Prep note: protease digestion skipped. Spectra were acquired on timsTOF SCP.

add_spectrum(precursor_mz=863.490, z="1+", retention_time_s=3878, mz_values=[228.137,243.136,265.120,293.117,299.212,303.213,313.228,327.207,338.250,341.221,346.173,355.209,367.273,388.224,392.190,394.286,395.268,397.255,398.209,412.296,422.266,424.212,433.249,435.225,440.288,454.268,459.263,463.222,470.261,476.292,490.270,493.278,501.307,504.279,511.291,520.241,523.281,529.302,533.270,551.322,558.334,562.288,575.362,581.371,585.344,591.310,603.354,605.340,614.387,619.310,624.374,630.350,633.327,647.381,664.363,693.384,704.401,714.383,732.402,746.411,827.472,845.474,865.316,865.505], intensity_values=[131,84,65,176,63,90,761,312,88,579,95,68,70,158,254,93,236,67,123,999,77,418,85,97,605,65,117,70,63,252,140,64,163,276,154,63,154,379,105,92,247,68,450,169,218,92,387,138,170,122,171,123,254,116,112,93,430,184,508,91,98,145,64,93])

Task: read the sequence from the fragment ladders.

From precursor m/z 863.490 and charge 1+, the neutral mass comes to 862.483 Da.

Reading from the C-terminal end, the y series starts at water plus a proton (19.018):
y ion 424.212: +405.194 = unidentified residues
y ion 523.281: +99.069 = V
y ion 693.384: +170.103 = maybe A + V, or G + L/I; order not shown
Last y -> MH+ (whole peptide): 170.11 = maybe A + V, or G + L/I; order not shown

b ladder as read from the N-terminus, with a proton (1.007) as the base:
b ion 228.137: +227.130 = maybe A + R, or L/I + N, or Q + V; order not shown
b ion 341.221: +113.084 = L/I
b ion 440.288: +99.067 = V
b ion 603.354: +163.066 = Y
b ion 732.402: +129.048 = E
Last b ion to MH+ minus water: 113.08 = L/I

b 228.137 plus y 693.384 differs from the neutral mass plus two protons by 57.02 = G

Together the steps give <170.11>GLVYEL, with each open stretch written as its mass. Leu and Ile weigh the same, so both are written L.

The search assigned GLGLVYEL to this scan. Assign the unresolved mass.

- GL: calculated 170.106, observed 170.11
Calculated mass 862.480 Da; observed 862.483 Da.

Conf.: 0.98
Peak assignments:
m/z 424.212: y3+
m/z 523.281: y4+
m/z 693.384: y6+
m/z 228.137: b3+
m/z 341.221: b4+
m/z 440.288: b5+
m/z 603.354: b6+
m/z 732.402: b7+
m/z 243.136: y2-H2O+
m/z 585.344: b6-H2O+
m/z 714.383: b7-H2O+
m/z 313.228: a4+
m/z 412.296: a5+
m/z 575.362: a6+
m/z 704.401: a7+
m/z 845.474: parent-H2O+
m/z 392.190: internal VYE
m/z 433.249: internal GLVY